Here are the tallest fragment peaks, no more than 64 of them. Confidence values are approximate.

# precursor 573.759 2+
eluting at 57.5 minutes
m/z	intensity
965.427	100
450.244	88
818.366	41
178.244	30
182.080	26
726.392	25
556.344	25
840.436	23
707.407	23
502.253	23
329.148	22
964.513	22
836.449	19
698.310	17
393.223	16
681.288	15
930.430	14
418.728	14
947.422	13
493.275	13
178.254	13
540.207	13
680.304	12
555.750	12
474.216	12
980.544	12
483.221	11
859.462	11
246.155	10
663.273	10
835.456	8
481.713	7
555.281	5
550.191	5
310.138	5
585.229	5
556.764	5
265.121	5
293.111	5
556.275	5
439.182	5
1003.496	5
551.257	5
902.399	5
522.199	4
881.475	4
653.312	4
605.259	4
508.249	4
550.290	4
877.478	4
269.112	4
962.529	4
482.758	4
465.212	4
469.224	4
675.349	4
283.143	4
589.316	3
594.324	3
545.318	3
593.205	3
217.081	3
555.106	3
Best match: SELSHYTFY [probable, 90%]
Mods: none; Molecular formula: C54H71N11O17; Share of listed intensity explained: 29%; Source protein: Membrane progestin receptor beta (PAQR8, Q8TEZ7); Neutral mass: 1145.503 Da; Stretches of unproven order: S1-E2, L3-T7
Matched peaks: 182.08: y1; 217.08: b2; 329.15: y2; 474.22: b8-H2O^2; 483.22: b8^2; 818.37: b7; 930.43: y7; 947.42: b8-H2O; 965.43: b8
Looks chimeric with: GSYNYLGFAR [z=2] - 246.16: y2; 393.22: y3; 450.24: y4; 585.23: b5; 698.31: b6; 726.39: y6; 840.44: y7; 902.40: b8; 1003.50: y8

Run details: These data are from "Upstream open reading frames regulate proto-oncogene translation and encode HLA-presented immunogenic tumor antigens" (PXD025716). Species sampled: Homo sapiens. Recorded for this sample: material: CD34-enriched hematopoietic progenitor cells from mobilized blood; clinical group: benign (no hematological malignancy); extract: HLA class I peptides (W6/32 immunoaffinity); method: nano-LC-MS/MS, Orbitrap Fusion Lumos, CID, positive. Which protease was used? None; the peptides were measured undigested. Fragmentation mode: CID.